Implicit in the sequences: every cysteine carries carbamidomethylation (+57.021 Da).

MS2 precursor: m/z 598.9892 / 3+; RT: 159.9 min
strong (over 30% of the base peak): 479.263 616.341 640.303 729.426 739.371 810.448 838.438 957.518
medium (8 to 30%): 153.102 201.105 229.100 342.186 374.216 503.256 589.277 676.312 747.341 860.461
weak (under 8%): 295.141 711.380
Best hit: RPEQEVVPMLLEQAR, almost certain
Mods: none
Precursor mass error: -0.0 ppm
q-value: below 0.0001
Measured neutral mass: 1793.946 Da
What each peak is: {"201.105": "int PM-CO", "229.100": "int PM", "342.186": "int PML", "374.216": "y(3)", "479.263": "y(8)++", "503.256": "y(4)", "616.341": "y(5)", "640.303": "b(5)", "711.380": "b(12)++", "729.426": "y(6)", "739.371": "b(6)", "810.448": "a(7)", "838.438": "b(7)", "860.461": "y(7)", "957.518": "y(8)"}

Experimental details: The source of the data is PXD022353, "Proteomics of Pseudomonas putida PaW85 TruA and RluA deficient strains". Organism of origin: Pseudomonas putida KT2440. Protein digestion was performed with trypsin. The data come from LTQ Orbitrap XL.